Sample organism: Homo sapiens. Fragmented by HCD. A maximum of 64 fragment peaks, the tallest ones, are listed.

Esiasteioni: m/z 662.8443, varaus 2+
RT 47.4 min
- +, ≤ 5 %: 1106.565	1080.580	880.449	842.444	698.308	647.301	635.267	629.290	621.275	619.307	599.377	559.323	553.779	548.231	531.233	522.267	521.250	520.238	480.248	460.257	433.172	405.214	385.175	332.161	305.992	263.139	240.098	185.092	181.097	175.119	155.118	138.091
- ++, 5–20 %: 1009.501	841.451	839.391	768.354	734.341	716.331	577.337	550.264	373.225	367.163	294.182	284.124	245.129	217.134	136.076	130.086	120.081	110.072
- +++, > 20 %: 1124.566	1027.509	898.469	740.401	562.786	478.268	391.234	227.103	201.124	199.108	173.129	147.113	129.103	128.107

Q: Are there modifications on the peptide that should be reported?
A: None to report.

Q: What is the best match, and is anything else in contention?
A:
1) VTPEGTYVSPFK	high

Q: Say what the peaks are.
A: {"y1": 147.113, "y2": 294.182, "y3": 391.234, "y4": 478.268, "y5": 577.337, "y6": 740.401, "y7": 841.451, "y8": 898.469, "y9": 1027.509, "y10": 1124.566, "y10(2+)": 562.786, "b2": 201.124, "y1-H2O": 129.103, "y1-NH3": 130.086, "y3-H2O": 373.225, "y4-H2O": 460.257, "y5-H2O": 559.323, "y9-H2O": 1009.501, "y10-H2O": 1106.565, "y10-H2O(2+)": 553.779, "a2": 173.129, "internal TP-H2O": 181.097, "internal SP": 185.092, "internal TP": 199.108, "internal PF-CO": 217.134, "internal PE": 227.103, "internal PF": 245.129, "internal YV": 263.139, "internal PEG": 284.124, "internal SPF": 332.161, "internal TPEG": 385.175, "internal PEGTYV": 647.301, "imm F": 120.081, "imm Y": 136.076}

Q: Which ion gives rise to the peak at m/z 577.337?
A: m/z: 577.337 | Ion: y5 | Description: the last 5 residues (VSPFK), charge 1+